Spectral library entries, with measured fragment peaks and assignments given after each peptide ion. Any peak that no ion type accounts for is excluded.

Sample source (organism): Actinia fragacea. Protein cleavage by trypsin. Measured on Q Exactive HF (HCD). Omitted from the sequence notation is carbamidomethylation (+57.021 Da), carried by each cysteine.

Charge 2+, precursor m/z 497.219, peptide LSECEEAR
102.055;0.144 = Imm-E
112.087;0.019 = Imm-R-NH3
133.043;0.080 = Imm-C(cam)
158.092;0.030 = y1-NH3
173.129;0.301 = a2
175.119;0.174 = y1
183.113;0.110 = b2-H2O
189.087;0.097 = internal-SE-CO
199.071;0.055 = internal-SE-H2O
201.124;0.193 = b2
217.082;0.090 = internal-SE
229.129;0.017 = y2-NH3
246.156;0.266 = y2
259.092;0.025 = internal-EE
262.085;0.019 = internal-EC-CO
272.070;0.068 = internal-EC-H2O
290.080;0.055 = internal-EC
312.155;0.055 = b3-H2O
332.640;0.055 = y5 2+
357.188;0.018 = y3-H2O
375.198;0.167 = y3
377.113;0.023 = internal-SEC
401.112;0.033 = internal-ECE-H2O
419.122;0.038 = internal-ECE
431.671;0.017 = y7-H2O 2+
486.230;0.053 = y4-H2O
504.241;0.252 = y4
647.245;0.037 = y5-NH3
664.271;0.582 = y5
775.303;0.112 = y6-H2O
793.313;0.539 = y6
862.335;0.099 = y7-H2O
880.345;1.000 = y7
Match confidence: 99%